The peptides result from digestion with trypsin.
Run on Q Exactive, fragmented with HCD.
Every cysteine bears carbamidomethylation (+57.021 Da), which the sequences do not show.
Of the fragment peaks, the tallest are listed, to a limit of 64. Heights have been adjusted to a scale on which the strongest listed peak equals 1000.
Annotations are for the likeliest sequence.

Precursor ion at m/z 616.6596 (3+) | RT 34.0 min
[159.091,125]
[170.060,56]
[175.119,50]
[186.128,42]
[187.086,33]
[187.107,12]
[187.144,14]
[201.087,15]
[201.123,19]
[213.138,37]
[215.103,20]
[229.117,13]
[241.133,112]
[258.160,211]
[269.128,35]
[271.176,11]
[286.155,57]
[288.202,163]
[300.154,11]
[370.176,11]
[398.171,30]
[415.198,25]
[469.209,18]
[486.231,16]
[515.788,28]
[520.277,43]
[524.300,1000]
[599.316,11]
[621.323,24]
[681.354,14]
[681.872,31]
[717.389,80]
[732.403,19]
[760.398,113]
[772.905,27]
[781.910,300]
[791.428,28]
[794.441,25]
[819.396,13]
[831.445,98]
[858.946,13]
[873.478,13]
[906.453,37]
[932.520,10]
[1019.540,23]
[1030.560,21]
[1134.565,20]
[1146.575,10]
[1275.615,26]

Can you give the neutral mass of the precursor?
Applying (m/z − 1.00728) × 3 yields 1846.957 Da.

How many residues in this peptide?
Length: 15 residues.

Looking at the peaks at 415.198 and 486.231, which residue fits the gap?
For a gap of 71.033, the match is alanine (A), with residue mass 71.037.

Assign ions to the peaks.
175.119 = y1 | 288.202 = y2 | 681.354 = y5 | 794.441 = y6 | 524.300 = y8 2+ | 681.872 = y11 2+ | 717.389 = y12 2+ | 781.910 = y13 2+ | 831.445 = y14 2+ | 286.155 = b2 | 415.198 = b3 | 486.231 = b4 | 599.316 = b5 | 271.176 = y2-NH3 | 1030.560 = y8-NH3 | 515.788 = y8-NH3 2+ | 772.905 = y13-H2O 2+ | 258.160 = a2 | 201.087 = internal EA | 201.123 = internal LS | 229.117 = internal VE | 300.154 = internal VEA | 760.398 = internal PRITYE | 159.091 = Imm-W

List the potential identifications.
WVEALSDPRITYEIR, probability 99%

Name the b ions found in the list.
b2, b3, b4 and b5.

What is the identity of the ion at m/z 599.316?
The peak at m/z 599.316 is assigned to b5, which represents the first 5 residues (WVEAL), charge 1+.